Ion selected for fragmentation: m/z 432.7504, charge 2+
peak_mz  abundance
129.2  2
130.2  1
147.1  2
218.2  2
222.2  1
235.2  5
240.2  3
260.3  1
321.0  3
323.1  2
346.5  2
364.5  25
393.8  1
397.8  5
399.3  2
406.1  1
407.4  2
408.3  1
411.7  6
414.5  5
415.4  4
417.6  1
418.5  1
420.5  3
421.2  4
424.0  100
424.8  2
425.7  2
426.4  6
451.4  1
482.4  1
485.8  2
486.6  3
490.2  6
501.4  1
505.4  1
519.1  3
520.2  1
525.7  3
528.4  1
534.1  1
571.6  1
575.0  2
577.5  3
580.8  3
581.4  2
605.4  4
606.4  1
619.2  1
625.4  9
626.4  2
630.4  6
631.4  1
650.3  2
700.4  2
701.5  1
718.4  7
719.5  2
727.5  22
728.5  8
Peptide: HPEVAAIK
P(correct): 0.99
Monoisotopic mass: 863.4865 Da
Error: -0.3 ppm
Explained intensity: 62%
Source protein: Small ribosomal subunit protein uS5m (A0A8W8I424)
Protein positions: 227-234
Precursor neutral mass: 863.486 Da
Peaks accounted for: [(129.2, "y1-H2O"), (235.2, "b2"), (364.5, "y7 2+"), (424.0, "parent-H2O 2+"), (605.4, "b6"), (606.4, "b6 iso1"), (630.4, "y6"), (631.4, "y6 iso1"), (700.4, "b7-H2O"), (701.5, "b7-H2O iso1"), (718.4, "b7"), (719.5, "b7 iso1"), (727.5, "y7"), (728.5, "y7 iso1")]

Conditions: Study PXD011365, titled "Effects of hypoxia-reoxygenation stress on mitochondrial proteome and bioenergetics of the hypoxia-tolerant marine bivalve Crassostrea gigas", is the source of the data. The sample material stems from Magallana gigas. Protein cleavage by trypsin. Fragment masses are of low resolution, good to about 0.5 m/z.